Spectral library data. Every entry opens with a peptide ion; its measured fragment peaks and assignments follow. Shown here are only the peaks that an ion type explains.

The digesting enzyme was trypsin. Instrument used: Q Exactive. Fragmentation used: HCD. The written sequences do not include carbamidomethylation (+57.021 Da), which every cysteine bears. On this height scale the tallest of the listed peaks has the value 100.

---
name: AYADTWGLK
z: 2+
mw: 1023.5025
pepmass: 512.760
peak_list:
  74.061: 9  # imm T
  84.081: 10  # imm K-NH3
  86.097: 67  # imm L/I
  88.040: 4  # imm D
  129.103: 15  # y1-H2O
  130.087: 5  # y1-NH3
  136.076: 82  # imm Y
  143.118: 6  # int(GL-CO)
  147.113: 8  # y1
  159.092: 3  # imm W
  171.113: 3  # int(GL)
  187.072: 3  # int(AD)
  207.113: 100  # a2
  235.108: 32  # b2
  260.197: 3  # y2
  317.218: 9  # y3
  604.346: 11  # y5
  719.372: 18  # y6
  790.409: 63  # y7
  953.474: 4  # y8
Confidence in the match: 99%

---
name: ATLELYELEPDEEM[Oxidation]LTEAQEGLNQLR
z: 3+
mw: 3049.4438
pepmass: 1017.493
peak_list:
  215.139: 17  # int(TL)
  228.135: 24  # int(LN)
  243.134: 17  # int(LE)
  261.126: 13  # int(M[Oxidation]L)
  268.166: 23  # b3-H2O
  288.203: 23  # y2
  344.184: 17  # int(TLE)
  415.219: 26  # b4
  416.261: 28  # y3
  510.294: 17  # b5-H2O
  528.305: 25  # b5
  530.306: 50  # y4
  643.396: 14  # y5
  691.369: 21  # b6
  700.412: 100  # y6
  802.405: 23  # b7-H2O
  820.410: 34  # b7
  829.455: 66  # y7
  915.490: 22  # b8-H2O
  933.497: 23  # b8
  940.491: 13  # y8-NH3
  957.513: 67  # y8
  985.963: 17  # y17-H2O++
  986.450: 25  # y17-NH3++
  994.968: 64  # y17++
  1028.550: 92  # y9
  1044.527: 24  # b9-H2O
  1062.538: 32  # b9
  1140.556: 14  # y10-NH3
  1157.595: 61  # y10
  1258.640: 65  # y11
  1371.720: 20  # y12
Confidence in the match: 99%